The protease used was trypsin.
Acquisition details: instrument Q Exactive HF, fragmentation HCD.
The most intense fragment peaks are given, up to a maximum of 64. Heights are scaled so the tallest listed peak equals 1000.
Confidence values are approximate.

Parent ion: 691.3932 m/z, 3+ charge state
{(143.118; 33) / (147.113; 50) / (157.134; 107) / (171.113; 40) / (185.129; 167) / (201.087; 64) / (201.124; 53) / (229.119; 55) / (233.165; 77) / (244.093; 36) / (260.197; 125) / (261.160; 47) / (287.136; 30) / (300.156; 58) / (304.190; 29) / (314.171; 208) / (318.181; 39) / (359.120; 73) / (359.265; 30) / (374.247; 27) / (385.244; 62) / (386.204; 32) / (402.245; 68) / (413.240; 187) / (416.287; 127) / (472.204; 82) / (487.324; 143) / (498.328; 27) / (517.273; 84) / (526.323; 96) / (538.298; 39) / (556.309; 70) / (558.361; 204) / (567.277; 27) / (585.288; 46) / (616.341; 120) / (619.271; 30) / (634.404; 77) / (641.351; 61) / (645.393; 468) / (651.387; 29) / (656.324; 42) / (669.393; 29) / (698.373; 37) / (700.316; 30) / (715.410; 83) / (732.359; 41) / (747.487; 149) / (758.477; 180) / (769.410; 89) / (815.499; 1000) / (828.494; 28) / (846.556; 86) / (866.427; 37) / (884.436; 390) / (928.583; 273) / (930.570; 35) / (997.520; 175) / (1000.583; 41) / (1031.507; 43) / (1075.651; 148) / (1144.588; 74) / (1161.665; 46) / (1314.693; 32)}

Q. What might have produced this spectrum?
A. LAEVIDGADIFLGLSAAGVLK
Probability correct: 0.99

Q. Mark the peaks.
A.
* 147.113 = y1
* 260.197 = y2
* 359.265 = y3
* 416.287 = y4
* 487.324 = y5
* 558.361 = y6
* 645.393 = y7
* 758.477 = y8
* 815.499 = y9
* 928.583 = y10
* 1075.651 = y11
* 185.129 = b2
* 314.171 = b3
* 413.240 = b4
* 526.323 = b5
* 641.351 = b6
* 698.373 = b7
* 769.410 = b8
* 884.436 = b9
* 997.520 = b10
* 1144.588 = b11
* 1314.693 = b13
* 866.427 = b9-H2O
* 157.134 = a2
* 385.244 = a4
* 498.328 = a5
* 143.118 = int LG-CO
* 171.113 = int LG
* 201.087 = int AE
* 201.124 = int LS
* 229.119 = int EV
* 233.165 = int IF-CO
* 244.093 = int DGA
* 261.160 = int IF
* 287.136 = int SAAG
* 300.156 = int AEV
* 318.181 = int FLG
* 359.120 = int DGAD
* 374.247 = int IFL